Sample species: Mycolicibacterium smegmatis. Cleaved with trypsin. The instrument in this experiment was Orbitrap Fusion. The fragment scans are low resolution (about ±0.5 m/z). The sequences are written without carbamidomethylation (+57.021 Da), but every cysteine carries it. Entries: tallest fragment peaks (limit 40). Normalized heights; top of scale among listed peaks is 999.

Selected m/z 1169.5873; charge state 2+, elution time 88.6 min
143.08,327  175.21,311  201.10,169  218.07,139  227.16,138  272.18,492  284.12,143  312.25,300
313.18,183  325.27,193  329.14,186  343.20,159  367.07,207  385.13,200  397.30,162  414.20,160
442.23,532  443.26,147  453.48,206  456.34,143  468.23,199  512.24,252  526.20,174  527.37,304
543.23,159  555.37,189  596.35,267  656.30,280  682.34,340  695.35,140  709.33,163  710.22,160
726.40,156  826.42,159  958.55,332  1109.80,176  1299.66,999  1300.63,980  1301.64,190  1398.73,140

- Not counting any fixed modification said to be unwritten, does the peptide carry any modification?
  None to report.

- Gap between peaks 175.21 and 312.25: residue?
  The match is histidine (H): gap 137.04, residue mass 137.06.

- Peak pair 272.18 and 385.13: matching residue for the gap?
  Gap of 112.95 observed, consistent with residue mass 113.08 for leucine or isoleucine (L/I).

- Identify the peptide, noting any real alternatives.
  AAELGITAVNVPEDFEGIAEHR - 0.99

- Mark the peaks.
  143.08 = b2, 175.21 = y1, 272.18 = b3, 312.25 = y2, 385.13 = b4, 414.20 = a5, 442.23 = b5, 443.26 = b5 13C, 512.24 = y4, 527.37 = a6, 555.37 = b6, 656.30 = b7, 682.34 = y6, 709.33 = b8-H2O, 826.42 = b9, 958.55 = y8, 1299.66 = y11, 1300.63 = y11 13C, 1398.73 = y12